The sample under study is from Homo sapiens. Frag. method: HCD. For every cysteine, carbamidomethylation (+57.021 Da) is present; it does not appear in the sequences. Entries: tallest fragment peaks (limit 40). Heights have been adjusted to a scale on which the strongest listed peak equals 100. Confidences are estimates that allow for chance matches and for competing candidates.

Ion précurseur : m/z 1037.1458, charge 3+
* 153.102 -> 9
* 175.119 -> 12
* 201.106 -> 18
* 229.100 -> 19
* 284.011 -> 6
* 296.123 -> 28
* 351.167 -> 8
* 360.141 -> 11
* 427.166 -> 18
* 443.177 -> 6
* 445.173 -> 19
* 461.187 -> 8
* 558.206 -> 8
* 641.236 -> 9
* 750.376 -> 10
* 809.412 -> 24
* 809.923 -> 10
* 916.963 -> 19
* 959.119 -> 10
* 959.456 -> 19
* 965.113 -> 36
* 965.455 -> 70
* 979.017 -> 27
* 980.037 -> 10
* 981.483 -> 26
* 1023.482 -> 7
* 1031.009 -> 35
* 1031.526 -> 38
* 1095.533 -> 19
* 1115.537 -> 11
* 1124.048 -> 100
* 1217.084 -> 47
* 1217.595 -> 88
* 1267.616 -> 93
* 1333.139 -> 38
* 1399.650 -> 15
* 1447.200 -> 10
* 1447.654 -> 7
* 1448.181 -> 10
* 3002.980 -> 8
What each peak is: 175.119 = y1, 750.376 = y6, 1023.482 = y9, 809.412 = y14++, 916.963 = y16++, 981.483 = y17++, 1031.009 = y18++, 1095.533 = y19++, 1124.048 = y20++, 1217.084 = y21++, 1267.616 = y22++, 1333.139 = y23++, 1447.200 = y25++, 445.173 = b4, 1115.537 = y20-NH3++, 296.123 = b3-H2O, 427.166 = b4-H2O, 558.206 = b5-H2O, 201.106 = internal PM-CO, 229.100 = internal PM, 360.141 = internal PMM, 461.187 = internal PMMT, 1217.595 = y21++ M+1
Top candidate: ESPMMTWGEVENTPLRVEGSETPYVDR (99%)
PTMs: none
Mass error: -0.4 ppm
Matched intensity: 69%
From protein: Splicing factor ESS-2 homolog (ESS2, Q96DF8)
Residues: 312-338
Organism: Homo sapiens
Observed mass: 3108.416 Da
Order not shown by the fragments: E1-S2, P3-M4, N12-T13, P14-E18, G19-E21, T22-D26